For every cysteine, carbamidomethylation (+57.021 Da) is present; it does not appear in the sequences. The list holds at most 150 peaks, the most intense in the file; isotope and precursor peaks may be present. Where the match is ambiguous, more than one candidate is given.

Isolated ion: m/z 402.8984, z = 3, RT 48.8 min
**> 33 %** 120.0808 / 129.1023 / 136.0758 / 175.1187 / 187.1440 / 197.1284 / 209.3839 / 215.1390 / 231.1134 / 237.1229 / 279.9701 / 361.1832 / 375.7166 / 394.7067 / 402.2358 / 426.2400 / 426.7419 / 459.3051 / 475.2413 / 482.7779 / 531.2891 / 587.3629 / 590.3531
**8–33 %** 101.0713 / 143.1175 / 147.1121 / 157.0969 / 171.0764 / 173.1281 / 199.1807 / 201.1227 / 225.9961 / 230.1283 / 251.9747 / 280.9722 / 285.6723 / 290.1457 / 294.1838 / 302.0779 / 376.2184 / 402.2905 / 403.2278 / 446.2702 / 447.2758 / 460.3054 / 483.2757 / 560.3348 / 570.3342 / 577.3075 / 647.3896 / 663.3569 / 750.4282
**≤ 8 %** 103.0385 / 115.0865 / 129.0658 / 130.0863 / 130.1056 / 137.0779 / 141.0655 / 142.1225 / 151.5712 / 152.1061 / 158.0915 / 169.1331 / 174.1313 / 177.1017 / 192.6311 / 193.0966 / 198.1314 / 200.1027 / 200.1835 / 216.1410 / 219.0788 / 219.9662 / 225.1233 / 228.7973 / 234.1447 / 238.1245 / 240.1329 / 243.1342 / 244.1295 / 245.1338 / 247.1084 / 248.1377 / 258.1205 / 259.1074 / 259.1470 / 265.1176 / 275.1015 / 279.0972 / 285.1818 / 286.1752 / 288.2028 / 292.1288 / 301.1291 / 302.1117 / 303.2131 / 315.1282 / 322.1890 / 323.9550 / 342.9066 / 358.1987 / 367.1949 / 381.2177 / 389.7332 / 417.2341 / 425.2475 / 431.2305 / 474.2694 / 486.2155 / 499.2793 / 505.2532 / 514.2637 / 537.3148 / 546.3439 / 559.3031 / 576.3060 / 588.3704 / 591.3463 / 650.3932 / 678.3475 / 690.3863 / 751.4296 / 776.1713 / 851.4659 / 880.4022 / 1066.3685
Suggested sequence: ELLTYQGVKR
Confidence: near certain
PTMs: none
Monoisotopic mass: 1205.6768 Da
Error: -2.9 ppm
Bonds covered: 7 of 9
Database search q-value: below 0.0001
Measured neutral mass: 1205.673 Da
Peak labels:
mz,ion
101.0713,immonium Q
136.0758,immonium Y
137.0779,immonium Y isotope
158.0915,y1-NH3
175.1187,y1
215.1390,a2
216.1410,a2 isotope
225.1233,b2-H2O
243.1342,b2
285.6723,y5-NH3++
286.1752,y5-NH3++ isotope
294.1838,y5++
303.2131,y2
322.1890,y8+++
375.7166,y6++
376.2184,y6++ isotope
417.2341,y7-H2O++
426.2400,y7++
426.7419,y7++ isotope
459.3051,y4
460.3054,y4 isotope
474.2694,y8-NH3++
482.7779,y8++
483.2757,y8++ isotope
570.3342,y5-NH3
587.3629,y5
588.3704,y5 isotope
750.4282,y6
751.4296,y6 isotope
851.4659,y7

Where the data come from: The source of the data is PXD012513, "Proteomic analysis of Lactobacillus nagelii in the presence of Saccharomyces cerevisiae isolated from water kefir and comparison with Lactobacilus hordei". Conditions of this sample: organism: Liquorilactobacillus hordei; strain: TMW 1.1822; material: whole culture cells; treatment: none (single culture); time: 10 hour; medium: water kefir medium. For digestion, trypsin was used. Fragmentation: HCD; instrument: Q Exactive HF.